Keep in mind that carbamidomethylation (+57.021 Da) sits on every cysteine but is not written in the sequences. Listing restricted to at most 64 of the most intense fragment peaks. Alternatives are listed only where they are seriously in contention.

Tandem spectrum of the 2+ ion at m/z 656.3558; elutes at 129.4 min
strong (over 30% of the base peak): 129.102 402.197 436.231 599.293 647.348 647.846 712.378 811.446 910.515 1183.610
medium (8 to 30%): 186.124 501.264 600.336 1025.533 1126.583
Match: KGTDVVLYGFGR
Certainty: very high
Alternatives: -
Error: -0.9 ppm | Matched intensity: 86% | Cleavages seen: 8 of 11 | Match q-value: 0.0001 | Protein match: Glyceraldehyde-3-phosphate dehydrogenase (gapB, Q88KZ0) | Location: 135-146 | Neutral mass: 1310.697 Da
What each peak is: 1183.610 = y11; 811.446 = y7; 712.378 = y6; 910.515 = y8; 599.293 = y5; 647.846 = parent-NH3^2; 402.197 = b4; 647.348 = parent-H2O^2; 436.231 = y4; 1126.583 = y10; 186.124 = b2; 501.264 = b5; 1025.533 = y9; 600.336 = b6

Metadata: Taxon: Pseudomonas putida KT2440. Sample details: strain: PaW85 (KT2440 isogenic); material: whole cells; genotype: truA deletion; medium: M9 glucose + casamino acids; time: mid-log phase. Digestion was done with trypsin. Acquisition instrument: LTQ Orbitrap XL.